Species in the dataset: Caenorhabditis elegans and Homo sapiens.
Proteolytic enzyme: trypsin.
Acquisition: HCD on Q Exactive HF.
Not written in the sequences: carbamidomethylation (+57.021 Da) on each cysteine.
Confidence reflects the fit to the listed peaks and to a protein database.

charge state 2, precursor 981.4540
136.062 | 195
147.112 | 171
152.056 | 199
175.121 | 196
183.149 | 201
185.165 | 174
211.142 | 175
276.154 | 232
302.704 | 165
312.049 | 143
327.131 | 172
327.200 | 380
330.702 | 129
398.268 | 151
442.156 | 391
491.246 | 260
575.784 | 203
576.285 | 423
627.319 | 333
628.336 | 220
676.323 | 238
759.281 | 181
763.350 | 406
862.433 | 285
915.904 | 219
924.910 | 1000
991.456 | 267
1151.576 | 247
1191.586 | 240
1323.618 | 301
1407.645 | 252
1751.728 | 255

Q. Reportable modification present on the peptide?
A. No modifications to list.

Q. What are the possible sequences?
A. IPGGDDSETVEVSGQSQEK
Confidence: 99%

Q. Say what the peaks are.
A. 147.112: y1, 183.149: a2, 211.142: b2, 276.154: y2, 327.131: internal-PGGD, 442.156: internal-PGGDD, 491.246: y4, 676.323: y6, 763.350: y7, 862.433: y8, 915.904: y18-H2O^2+, 924.910: y18^2+, 991.456: y9, 1191.586: y11, 1407.645: y13, 1751.728: y17

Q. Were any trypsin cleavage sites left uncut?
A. None were missed.

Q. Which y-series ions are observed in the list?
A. y1, y2, y4, y6, y7, y8, y9, y11, y13, y17 and y18.

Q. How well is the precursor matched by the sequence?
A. The mass error is +3.7 ppm, as the calculated m/z is 981.4504.

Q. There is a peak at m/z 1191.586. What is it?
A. The peak at m/z 1191.586 is the ion y11, which here means the last 11 residues (TVEVSGQSQEK), charge 1+.